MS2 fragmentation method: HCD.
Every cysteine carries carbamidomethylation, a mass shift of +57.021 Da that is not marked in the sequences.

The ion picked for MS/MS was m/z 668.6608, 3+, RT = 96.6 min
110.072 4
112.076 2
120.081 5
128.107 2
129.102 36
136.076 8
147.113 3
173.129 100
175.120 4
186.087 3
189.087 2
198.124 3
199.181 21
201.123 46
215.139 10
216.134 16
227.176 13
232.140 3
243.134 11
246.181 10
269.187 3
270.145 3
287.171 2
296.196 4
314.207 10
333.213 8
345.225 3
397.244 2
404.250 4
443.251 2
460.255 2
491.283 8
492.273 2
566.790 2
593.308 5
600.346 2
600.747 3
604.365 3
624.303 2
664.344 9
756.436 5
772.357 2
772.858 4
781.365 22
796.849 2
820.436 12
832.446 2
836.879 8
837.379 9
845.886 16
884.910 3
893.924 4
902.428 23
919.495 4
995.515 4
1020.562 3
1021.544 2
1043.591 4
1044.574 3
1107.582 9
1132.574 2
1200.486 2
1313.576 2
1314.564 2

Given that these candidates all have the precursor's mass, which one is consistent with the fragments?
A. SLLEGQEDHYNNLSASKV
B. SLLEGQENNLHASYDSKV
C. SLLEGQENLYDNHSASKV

Selected: A, SLLEGQEDHYNNLSASKV. Matching b and y ions: 16 for A, 9 for B and 11 for C.

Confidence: secure, 99%
Peak annotations:
mz,ion
110.072,imm. H
136.076,imm. Y
173.129,a2
186.087,int(GQ)
198.124,int(SK-H2O)
199.181,int(LL-CO)
201.123,b2
215.139,int(LE-CO)
216.134,int(SK)
227.176,int(LL)
243.134,int(LE)
246.181,y2
287.171,int(ASK)
296.196,b3-H2O
314.207,b3
333.213,y3
404.250,y4
443.251,b4
491.283,y5
566.790,y10++
604.365,y6
624.303,y11++
772.357,y14-H2O++
772.858,y14-NH3++
781.365,y14++
832.446,y8
836.879,y15-H2O++
837.379,y15-NH3++
845.886,y15++
902.428,y16++
995.515,y9
1132.574,y10